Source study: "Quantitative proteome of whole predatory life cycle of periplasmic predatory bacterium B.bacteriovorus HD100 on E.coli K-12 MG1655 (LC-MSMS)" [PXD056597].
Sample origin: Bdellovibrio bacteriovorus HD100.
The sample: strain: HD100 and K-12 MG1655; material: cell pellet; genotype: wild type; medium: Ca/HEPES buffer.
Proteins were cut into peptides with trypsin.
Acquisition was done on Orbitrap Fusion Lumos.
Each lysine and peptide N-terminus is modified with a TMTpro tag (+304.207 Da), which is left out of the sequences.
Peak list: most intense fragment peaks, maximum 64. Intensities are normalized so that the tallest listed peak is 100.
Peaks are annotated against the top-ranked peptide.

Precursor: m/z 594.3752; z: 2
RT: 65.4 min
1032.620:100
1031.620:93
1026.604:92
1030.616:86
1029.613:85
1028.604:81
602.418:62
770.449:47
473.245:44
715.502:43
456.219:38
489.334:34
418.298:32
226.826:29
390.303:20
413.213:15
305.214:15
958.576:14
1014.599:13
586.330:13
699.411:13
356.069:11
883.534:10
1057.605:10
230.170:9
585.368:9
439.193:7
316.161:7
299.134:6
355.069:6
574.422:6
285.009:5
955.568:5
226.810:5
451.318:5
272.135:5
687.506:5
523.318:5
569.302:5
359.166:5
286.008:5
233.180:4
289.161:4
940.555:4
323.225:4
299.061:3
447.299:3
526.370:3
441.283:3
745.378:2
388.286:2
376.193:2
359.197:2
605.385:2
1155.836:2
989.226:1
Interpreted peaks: y_3-NH3 = 272.135, y_3 = 289.161, int PSGG = 299.134, whole tag = 305.214, y_4-NH3 = 359.166, y_4 = 376.193, a_1 = 390.303, b_1 = 418.298, y_5-NH3 = 456.219, y_5 = 473.245, b_2 = 489.334, y_6-NH3 = 569.302, a_3 = 574.422, precursor-H2O^2 = 585.368, y_6 = 586.330, b_3 = 602.418, a_4 = 687.506, y_7 = 699.411, b_4 = 715.502, y_8 = 770.449
Possible sequences:
1) IALIPSGGR, 0.99
PTMs: only the fixed ones; Species: Bdellovibrio bacteriovorus; Precursor neutral mass: 1186.736 Da; Residues the ladder does not order: G7-R9